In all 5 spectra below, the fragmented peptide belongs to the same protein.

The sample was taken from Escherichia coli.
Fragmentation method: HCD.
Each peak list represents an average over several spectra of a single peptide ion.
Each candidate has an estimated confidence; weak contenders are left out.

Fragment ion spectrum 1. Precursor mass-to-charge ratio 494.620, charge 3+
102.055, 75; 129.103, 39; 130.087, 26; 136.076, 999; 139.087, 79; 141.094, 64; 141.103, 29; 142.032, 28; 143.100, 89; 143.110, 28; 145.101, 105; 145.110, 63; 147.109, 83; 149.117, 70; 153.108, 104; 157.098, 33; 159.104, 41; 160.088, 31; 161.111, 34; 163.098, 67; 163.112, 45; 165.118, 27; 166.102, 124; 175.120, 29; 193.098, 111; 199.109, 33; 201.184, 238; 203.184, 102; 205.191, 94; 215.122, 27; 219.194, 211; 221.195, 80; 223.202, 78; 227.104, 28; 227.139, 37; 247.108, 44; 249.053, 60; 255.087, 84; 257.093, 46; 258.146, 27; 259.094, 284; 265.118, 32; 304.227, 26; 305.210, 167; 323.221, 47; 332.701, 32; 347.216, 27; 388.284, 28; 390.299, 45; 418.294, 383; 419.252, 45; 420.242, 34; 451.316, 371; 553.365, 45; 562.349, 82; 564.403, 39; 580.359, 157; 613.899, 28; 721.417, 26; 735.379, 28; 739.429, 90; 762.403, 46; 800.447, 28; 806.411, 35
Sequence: [iTRAQ8plex]-LYTGYEK[iTRAQ8plex]
How sure: very high
Also possible: none in contention
Fragment assignments:
E immonium: 102.06
Y immonium: 136.08
tag ion: 305.21
a1: 390.30
b1: 418.29
y1: 451.32
a2: 553.37
y2-H2O: 562.35
y2: 580.36
b4-H2O: 721.42
b4: 739.43
y4: 800.45

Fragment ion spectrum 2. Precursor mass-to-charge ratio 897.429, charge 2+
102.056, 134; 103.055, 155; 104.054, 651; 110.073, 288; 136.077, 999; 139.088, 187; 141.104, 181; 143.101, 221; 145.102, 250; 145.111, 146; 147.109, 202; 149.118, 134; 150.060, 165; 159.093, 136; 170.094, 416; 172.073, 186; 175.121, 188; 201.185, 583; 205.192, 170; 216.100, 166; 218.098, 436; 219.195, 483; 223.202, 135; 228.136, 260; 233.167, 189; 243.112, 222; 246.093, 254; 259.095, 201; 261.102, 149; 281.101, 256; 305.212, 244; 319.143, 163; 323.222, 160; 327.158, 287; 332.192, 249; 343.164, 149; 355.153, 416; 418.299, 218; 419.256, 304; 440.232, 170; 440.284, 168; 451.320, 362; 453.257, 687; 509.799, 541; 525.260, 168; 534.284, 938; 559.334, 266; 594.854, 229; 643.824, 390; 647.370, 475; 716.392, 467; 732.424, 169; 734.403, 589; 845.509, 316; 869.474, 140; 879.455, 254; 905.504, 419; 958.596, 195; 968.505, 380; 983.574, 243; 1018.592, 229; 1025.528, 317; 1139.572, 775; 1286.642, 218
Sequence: [iTRAQ8plex]-NDLSYAGNFLNMM
How sure: very high
Also possible: none in contention
Fragment assignments:
M immonium: 104.05
Y immonium: 136.08
y1: 150.06
int(AGN): 243.11
y2: 281.10
tag ion: 305.21
int(GNF): 319.14
b1: 419.26
b2: 534.28
b3: 647.37
b4-H2O: 716.39
b4: 734.40
b5-H2O: 879.46
b6: 968.51
b7: 1025.53
b8: 1139.57
b9: 1286.64

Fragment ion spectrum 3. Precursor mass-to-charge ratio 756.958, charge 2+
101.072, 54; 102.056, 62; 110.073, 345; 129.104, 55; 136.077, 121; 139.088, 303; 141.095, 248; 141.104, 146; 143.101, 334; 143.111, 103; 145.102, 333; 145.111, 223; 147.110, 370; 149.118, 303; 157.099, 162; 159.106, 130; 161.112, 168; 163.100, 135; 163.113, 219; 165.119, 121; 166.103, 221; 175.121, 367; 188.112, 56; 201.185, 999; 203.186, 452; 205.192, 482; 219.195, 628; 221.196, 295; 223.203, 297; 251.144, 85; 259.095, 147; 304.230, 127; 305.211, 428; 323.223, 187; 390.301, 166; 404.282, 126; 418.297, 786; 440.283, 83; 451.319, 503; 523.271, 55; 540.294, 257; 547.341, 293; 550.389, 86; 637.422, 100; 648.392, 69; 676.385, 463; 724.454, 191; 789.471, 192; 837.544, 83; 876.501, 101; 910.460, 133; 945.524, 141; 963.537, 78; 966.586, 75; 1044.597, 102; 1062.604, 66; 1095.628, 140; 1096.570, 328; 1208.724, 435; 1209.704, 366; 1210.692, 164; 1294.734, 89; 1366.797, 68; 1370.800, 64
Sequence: [iTRAQ8plex]-LEEISSVK[iTRAQ8plex]
How sure: very high
Also possible: none in contention
Fragment assignments:
E immonium: 102.06
tag ion: 305.21
a1: 390.30
b1: 418.30
y1: 451.32
b2: 547.34
y2: 550.39
y3: 637.42
a3: 648.39
b3: 676.39
y4: 724.45
b4: 789.47
y5: 837.54
b5: 876.50
b6-H2O: 945.52
b6: 963.54
y6: 966.59
b7-H2O: 1044.60
b7: 1062.60
y7: 1095.63

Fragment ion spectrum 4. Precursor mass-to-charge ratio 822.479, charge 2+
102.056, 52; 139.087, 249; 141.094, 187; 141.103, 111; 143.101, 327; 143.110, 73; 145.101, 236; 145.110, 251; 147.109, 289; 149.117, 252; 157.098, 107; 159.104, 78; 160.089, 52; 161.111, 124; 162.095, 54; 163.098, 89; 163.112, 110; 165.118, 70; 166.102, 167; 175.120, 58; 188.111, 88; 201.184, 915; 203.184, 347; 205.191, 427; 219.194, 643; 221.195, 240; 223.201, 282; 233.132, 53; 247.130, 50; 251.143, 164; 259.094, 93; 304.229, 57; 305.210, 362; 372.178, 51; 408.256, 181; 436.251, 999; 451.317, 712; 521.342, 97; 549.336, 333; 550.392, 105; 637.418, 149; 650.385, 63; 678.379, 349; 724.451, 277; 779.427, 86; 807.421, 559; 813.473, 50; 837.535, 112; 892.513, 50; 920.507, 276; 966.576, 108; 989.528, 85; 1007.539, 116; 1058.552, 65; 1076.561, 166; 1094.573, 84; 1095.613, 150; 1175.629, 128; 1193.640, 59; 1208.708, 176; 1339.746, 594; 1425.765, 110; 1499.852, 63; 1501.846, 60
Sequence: [iTRAQ8plex]-MLEEISSVK[iTRAQ8plex]
How sure: very high
Also possible: none in contention
Fragment assignments:
E immonium: 102.06
int(EE): 259.09
tag ion: 305.21
int(LEE): 372.18
a1: 408.26
b1: 436.25
y1: 451.32
a2: 521.34
b2: 549.34
y2: 550.39
y3: 637.42
a3: 650.39
b3: 678.38
y4: 724.45
a4: 779.43
b4: 807.42
p-H2O++: 813.47
y5: 837.54
a5: 892.51
b5: 920.51
y6: 966.58
b6-H2O: 989.53
b6: 1007.54
b7-H2O: 1076.56
b7: 1094.57
y7: 1095.61
b8-H2O: 1175.63
b8: 1193.64
y8: 1208.71

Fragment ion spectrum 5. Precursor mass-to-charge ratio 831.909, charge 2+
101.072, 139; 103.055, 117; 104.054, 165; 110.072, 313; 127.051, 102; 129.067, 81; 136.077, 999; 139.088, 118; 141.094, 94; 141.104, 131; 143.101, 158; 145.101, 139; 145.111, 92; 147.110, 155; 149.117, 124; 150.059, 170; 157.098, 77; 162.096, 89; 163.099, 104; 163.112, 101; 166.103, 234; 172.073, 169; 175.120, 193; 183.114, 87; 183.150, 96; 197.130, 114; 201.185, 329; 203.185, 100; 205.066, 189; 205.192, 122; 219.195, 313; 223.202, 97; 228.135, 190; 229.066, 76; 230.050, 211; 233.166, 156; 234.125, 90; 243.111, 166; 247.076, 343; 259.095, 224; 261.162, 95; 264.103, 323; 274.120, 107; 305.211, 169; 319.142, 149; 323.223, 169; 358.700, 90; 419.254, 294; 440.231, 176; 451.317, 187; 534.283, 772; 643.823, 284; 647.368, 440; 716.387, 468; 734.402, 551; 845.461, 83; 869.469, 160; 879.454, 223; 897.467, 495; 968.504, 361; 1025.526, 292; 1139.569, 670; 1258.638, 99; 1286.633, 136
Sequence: [iTRAQ8plex]-NDLSYAGNFLNM
How sure: very high
Also possible: none in contention
Fragment assignments:
int(AG-CO): 101.07
M immonium: 104.05
int(AG): 129.07
Y immonium: 136.08
y1: 150.06
int(GN): 172.07
int(LN): 228.14
int(FL-CO): 233.17
int(AGN): 243.11
y2-NH3: 247.08
int(FL): 261.16
y2: 264.10
tag ion: 305.21
int(GNF): 319.14
b1: 419.25
b2: 534.28
b3: 647.37
b4-H2O: 716.39
b4: 734.40
a5: 869.47
b5-H2O: 879.45
b5: 897.47
b6: 968.50
b7: 1025.53
b8: 1139.57
a9: 1258.64
b9: 1286.63

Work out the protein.
Citrate synthase (gltA, P0ABH7).

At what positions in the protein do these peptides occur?
NDLSYAGNFLNM (190-201), NDLSYAGNFLNMM (190-202), MLEEISSVK (275-283), LEEISSVK (276-283), LYTGYEK (412-418).

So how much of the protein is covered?
29 of 427 residues, which is 7%.